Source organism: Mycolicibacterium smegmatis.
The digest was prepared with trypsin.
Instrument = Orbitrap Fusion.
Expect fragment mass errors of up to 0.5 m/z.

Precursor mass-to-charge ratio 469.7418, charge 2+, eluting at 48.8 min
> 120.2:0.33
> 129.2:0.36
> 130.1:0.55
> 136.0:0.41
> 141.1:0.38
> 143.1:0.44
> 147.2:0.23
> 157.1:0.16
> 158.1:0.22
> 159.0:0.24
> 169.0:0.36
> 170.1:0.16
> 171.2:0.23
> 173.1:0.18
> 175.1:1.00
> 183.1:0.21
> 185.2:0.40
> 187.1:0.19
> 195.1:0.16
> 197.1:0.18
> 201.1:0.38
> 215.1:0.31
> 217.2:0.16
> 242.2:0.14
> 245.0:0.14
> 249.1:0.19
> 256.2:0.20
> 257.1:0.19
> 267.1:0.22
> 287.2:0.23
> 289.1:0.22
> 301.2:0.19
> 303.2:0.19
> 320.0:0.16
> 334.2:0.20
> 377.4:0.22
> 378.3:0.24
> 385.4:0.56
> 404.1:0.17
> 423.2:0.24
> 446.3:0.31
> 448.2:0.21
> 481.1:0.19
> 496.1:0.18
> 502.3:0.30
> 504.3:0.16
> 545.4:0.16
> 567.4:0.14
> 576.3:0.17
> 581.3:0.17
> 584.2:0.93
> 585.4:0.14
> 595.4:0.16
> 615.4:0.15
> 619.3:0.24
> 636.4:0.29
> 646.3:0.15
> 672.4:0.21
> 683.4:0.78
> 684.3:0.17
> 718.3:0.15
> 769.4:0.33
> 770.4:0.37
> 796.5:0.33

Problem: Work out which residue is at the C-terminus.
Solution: Arginine (R).

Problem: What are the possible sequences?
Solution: AALVDYMR (95%)

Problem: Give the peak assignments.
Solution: {"y1": 175.1, "y4": 584.2, "y5": 683.4, "b2": 143.1, "immonium Y": 136.0, "y6": 796.5, "y1-NH3": 158.1, "b3": 256.2, "y5 13C": 684.3, "y1-H2O": 157.1, "b6-H2O": 615.4}

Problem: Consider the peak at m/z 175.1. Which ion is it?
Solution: The ion observed at m/z 175.1 is y1. It represents the last residue (R), charge 1+.

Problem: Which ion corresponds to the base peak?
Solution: Ion y1 is the peak at m/z 175.1: the last residue (R), charge 1+.

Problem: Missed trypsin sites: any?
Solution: No missed sites.

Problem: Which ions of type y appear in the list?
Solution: y1, y4, y5 and y6.